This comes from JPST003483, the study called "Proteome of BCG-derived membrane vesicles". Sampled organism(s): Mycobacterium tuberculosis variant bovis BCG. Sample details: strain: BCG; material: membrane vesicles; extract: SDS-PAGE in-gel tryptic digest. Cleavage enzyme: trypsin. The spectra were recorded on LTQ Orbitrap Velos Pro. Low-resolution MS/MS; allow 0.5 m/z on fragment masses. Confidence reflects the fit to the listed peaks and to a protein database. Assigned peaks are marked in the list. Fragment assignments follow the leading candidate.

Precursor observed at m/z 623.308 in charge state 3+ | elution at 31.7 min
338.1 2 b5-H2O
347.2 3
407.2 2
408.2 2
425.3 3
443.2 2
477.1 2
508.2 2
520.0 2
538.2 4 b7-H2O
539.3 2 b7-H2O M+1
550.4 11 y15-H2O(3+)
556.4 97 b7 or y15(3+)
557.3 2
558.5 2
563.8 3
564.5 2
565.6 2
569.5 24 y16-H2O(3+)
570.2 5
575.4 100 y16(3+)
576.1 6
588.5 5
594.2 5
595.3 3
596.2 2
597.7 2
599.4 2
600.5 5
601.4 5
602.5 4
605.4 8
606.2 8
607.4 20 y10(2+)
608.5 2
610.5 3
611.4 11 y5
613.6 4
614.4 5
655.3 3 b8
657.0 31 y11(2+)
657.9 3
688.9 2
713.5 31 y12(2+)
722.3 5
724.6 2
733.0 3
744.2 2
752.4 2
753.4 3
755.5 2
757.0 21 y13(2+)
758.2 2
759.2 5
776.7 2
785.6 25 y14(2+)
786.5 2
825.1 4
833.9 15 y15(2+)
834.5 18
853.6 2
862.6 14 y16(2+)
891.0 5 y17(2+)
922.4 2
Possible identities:
1. SGGPGSLVSWESLGH(+57.02)QGR 65%